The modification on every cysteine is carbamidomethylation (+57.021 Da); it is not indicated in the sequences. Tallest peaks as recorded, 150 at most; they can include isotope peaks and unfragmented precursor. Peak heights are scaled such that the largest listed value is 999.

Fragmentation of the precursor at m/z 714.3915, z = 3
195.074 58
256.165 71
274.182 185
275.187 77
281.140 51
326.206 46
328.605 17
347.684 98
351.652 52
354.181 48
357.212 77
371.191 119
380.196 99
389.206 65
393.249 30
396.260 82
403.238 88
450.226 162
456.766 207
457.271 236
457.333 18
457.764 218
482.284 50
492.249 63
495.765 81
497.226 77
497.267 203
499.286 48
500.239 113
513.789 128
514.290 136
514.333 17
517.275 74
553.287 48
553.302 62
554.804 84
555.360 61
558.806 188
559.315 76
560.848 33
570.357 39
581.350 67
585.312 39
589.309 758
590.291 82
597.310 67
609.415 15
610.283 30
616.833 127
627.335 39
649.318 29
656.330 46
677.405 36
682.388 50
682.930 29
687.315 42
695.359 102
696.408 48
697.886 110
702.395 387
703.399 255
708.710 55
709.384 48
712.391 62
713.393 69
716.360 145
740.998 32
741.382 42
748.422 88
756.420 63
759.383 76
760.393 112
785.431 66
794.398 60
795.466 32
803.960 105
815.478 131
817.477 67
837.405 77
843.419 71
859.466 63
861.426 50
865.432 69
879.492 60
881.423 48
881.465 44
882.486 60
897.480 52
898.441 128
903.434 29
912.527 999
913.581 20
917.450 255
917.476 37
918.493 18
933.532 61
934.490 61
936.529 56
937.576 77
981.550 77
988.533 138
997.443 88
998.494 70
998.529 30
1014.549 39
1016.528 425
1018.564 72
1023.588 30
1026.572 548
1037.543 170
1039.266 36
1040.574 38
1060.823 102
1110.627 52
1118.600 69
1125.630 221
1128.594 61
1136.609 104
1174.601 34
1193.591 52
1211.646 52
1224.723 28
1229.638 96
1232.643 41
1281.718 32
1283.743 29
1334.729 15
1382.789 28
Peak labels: 912.527 is y7; 589.309 is y4; 1026.572 is y8; 1016.528 is b10; 702.395 is y5; 703.399 is y5 iso1; 917.450 is b9; 457.271 is y7++ iso1; 1125.630 is y9; 456.766 is y7++; 274.182 is y2; 988.533 is a10; 514.290 is y8++ iso1; 815.478 is y6; 513.789 is y8++; 371.191 is b4-H2O; 500.239 is b5-H2O; 803.960 is y14-NH3++; 1229.638 is b12; 403.238 is y3; 748.422 is y13++; 554.804 is y9-NH3++; 275.187 is y2 iso1; 357.212 is internal TGVV; 759.383 is b7; 256.165 is internal GVV; 843.419 is b8-NH3; 389.206 is b4; 933.532 is y16++; 708.710 is precursor-NH3+++; 1211.646 is b12-H2O; 741.382 is b7-H2O; 1281.718 is y11; 998.529 is b10-H2O; 1224.723 is y10; 1382.789 is y12
Peptide matches:
  TSSLEQLTGVVNPLIWEVR (confidence 99%)
Chemical formula: C96H157N25O30
Error: -0.1 ppm
Bonds covered: 14 of 18
Protein match: Starch-binding associating with outer membrane (SAMN05444388_102377, A0A1M5J402)
Location: 462-480
Stretches of unproven order: T1-S3, E5-Q6, V18-R19

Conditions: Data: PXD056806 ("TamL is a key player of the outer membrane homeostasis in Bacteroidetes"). Material from Flavobacterium johnsoniae was analysed. Sample conditions: medium: CYE medium. Peptides were produced with trypsin as the protease. What were the spectra measured on? timsTOF Pro.